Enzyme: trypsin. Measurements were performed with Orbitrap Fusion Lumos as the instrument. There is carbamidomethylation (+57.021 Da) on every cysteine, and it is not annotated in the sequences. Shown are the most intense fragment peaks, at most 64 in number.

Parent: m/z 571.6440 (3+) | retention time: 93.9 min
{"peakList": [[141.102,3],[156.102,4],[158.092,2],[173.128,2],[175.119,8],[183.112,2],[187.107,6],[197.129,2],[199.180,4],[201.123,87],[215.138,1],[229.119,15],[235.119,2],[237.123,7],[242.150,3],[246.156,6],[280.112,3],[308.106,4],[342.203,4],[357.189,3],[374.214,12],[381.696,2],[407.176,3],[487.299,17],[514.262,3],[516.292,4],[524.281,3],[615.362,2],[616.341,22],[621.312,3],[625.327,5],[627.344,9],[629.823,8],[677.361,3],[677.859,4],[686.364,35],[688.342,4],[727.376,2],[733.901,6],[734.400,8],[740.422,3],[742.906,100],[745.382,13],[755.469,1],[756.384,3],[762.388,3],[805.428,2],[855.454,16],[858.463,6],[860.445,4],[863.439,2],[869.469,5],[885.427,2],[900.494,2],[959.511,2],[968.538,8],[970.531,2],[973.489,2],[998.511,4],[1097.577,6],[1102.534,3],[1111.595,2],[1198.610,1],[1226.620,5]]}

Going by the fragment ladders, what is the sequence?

With m/z 571.6440 and charge 3+, the precursor has a neutral mass of 1711.910 Da.

y series, read from the C-terminus, beginning at water plus a proton (19.018):
y1 175.119: +156.101 = R
y2 246.156: +71.037 = A
y3 374.214: +128.058 = Q
y4 487.299: +113.085 = L/I
y5 616.341: +129.042 = E
y6 745.382: +129.041 = E
y7 858.463: +113.081 = L/I
y8 973.489: +115.026 = D
y9 1102.534: +129.045 = E
How far from the last y ion to MH+? 610.38 = unidentified residues

The b ladder begins at 1.007 (a proton) and is read from the N-terminus:
b2 229.119: +228.112 = perhaps D + L/I, or E + V, or M + P (order unknown)
b3 342.203: +113.084 = L/I
b? 740.422: +398.219 = unidentified residues
b? 855.454: +115.032 = D
b? 968.538: +113.084 = L/I
b? 1097.577: +129.039 = E
b? 1226.620: +129.043 = E

From b 342.203, y 1102.534 and the neutral mass: 269.19 = perhaps L/I + R (order unknown)

What the steps support is <gap 228.112>L<gap 269.19>EDLEELQAR; they leave the rest open. Read L as L or I.

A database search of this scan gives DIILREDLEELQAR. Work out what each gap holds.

DI weighs 228.111, for the gap of 228.112.
LR weighs 269.185, for the gap of 269.19.
Peptide mass: 1711.910 Da (calculated).

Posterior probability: 0.99
Matched peaks: 158.092 = y1-17, 175.119 = y1, 201.123 = a2, 229.119 = b2, 242.150 = int(LQ), 246.156 = y2, 342.203 = b3, 357.189 = y3-17, 374.214 = y3, 487.299 = y4, 514.262 = int(LRED), 616.341 = y5, 621.312 = y10-17^2, 629.823 = y10^2, 677.361 = y11-18^2, 677.859 = y11-17^2, 686.364 = y11^2, 727.376 = y6-18, 733.901 = y12-18^2, 734.400 = y12-18^2 isotope, 740.422 = b6, 742.906 = y12^2, 745.382 = y6, 855.454 = b7, 858.463 = y7, 968.538 = b8, 973.489 = y8, 1097.577 = b9, 1102.534 = y9, 1226.620 = b10